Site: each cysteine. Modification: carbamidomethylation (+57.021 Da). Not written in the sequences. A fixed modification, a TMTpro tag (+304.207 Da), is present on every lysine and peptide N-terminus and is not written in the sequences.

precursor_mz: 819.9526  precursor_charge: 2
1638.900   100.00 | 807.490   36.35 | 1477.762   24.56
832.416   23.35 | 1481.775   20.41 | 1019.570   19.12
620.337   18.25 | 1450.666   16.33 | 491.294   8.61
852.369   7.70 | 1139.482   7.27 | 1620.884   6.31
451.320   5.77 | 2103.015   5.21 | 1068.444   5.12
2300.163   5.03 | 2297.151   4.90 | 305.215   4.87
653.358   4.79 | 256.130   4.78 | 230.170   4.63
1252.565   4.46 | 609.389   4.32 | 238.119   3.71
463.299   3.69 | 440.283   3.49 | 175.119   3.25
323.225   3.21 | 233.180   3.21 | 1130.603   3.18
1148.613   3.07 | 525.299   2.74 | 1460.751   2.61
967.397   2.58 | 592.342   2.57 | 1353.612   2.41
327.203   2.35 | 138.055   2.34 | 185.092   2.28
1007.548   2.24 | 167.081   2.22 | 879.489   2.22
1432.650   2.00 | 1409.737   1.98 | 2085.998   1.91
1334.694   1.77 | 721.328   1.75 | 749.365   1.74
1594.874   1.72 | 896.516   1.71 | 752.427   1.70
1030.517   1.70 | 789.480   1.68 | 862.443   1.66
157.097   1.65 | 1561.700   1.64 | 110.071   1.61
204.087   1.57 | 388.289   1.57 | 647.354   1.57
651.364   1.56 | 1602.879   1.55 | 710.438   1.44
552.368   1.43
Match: WEPDPTGTK
Confidence: very high, 99%
Chemical formula: C62[13C]14H117N13[15N]4O22
Theoretical neutral mass: 1637.8910 Da
Share of listed intensity explained: 57%
Bond coverage: 7 of 8
From protein: Amyloid beta precursor like protein 2 (Aplp2, P15943)
Precursor neutral mass: 1637.891 Da
Order not shown by the fragments: P3-D4
Peak annotations: 238.119 is internal PTG-18; 256.130 is internal PTG; 305.215 is whole tag; 451.320 is y1; 463.299 is a1; 491.294 is b1; 552.368 is y2; 592.342 is a2; 609.389 is y3; 620.337 is b2; 710.438 is y4; 789.480 is y5-18; 807.490 is y5; 832.416 is b4; 1019.570 is y7; 1030.517 is b6; 1130.603 is y8-18; 1148.613 is y8; 1638.900 is precursor

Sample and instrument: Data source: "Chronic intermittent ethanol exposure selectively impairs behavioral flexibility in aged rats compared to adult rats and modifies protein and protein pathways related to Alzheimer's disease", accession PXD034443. The origin of the sample is Rattus norvegicus. Conditions of this sample: material: hippocampus; time: aged (70 weeks old at start); tmt mix: ethanol gavage and water gavage rats; fraction: 1. Protein digestion was performed with trypsin. Instrument: Q Exactive HF.